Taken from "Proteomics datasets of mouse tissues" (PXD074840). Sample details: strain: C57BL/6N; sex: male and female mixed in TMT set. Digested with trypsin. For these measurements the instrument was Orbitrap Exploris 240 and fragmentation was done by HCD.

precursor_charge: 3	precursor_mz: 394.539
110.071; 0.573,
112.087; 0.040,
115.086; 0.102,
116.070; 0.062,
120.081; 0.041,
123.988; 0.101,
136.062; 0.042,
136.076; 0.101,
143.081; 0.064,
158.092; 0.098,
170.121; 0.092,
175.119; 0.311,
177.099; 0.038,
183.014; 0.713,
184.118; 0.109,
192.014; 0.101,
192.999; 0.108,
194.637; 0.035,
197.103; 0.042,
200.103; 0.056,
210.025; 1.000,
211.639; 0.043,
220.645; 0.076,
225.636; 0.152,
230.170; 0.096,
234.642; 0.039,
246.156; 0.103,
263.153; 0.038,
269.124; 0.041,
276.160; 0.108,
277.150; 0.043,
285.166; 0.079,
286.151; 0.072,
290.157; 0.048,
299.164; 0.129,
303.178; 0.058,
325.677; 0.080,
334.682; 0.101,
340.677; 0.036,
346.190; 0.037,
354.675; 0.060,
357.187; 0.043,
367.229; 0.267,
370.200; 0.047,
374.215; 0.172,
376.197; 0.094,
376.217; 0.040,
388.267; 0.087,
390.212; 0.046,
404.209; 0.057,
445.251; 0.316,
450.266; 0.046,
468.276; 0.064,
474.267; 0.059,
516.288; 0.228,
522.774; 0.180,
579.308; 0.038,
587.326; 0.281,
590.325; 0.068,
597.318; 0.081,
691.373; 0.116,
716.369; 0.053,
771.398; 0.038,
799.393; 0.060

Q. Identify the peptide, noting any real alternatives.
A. HGRVEEVEAR (99%)

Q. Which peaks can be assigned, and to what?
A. immonium H 110.071, immonium R-NH3 112.087, y1-NH3+ 158.092, y1+ 175.119, b4++ 225.636, y2+ 246.156, b5++ 290.157, b6++ 354.675, y3-H2O+ 357.187, b7++ 404.209, y4+ 474.267, y9++ 522.774, b5+ 579.308

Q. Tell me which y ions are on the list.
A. y1, y2, y4 and y9.

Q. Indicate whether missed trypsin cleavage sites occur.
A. Cleavage did not occur after R3; the total is 1.

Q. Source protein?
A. 5'-AMP-activated protein kinase catalytic subunit alpha-2 (Prkaa2, Q8BRK8), residues 108 to 117.